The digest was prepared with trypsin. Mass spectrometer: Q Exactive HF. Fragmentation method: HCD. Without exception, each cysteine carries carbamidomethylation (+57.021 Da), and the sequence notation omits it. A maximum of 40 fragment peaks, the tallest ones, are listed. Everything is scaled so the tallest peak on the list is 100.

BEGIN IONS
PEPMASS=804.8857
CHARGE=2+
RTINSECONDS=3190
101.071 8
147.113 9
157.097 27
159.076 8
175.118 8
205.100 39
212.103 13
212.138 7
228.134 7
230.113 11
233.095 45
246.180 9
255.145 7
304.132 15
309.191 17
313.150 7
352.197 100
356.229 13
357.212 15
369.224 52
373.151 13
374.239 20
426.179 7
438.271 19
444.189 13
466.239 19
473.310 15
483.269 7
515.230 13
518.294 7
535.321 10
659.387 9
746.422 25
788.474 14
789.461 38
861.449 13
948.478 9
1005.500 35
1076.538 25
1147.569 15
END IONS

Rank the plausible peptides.
TMASAAAGSN(+0.98)SWVQVK
Match probability: 99%

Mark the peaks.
{"233.10": "b2", "205.10": "a2", "1005.50": "y9", "1076.54": "y10", "746.42": "y6", "374.24": "y3", "473.31": "y4", "304.13": "b3", "357.21": "y3-NH3", "1147.57": "y11", "373.15": "b4-H2O", "356.23": "y3-H2O", "444.19": "b5-H2O", "861.45": "y7", "515.23": "b6-H2O", "212.10": "internal ASA-H2O", "230.11": "internal ASA", "147.11": "y1", "659.39": "y5", "948.48": "y8", "246.18": "y2", "159.08": "internal AS", "101.07": "immonium Q", "228.13": "internal VQ"}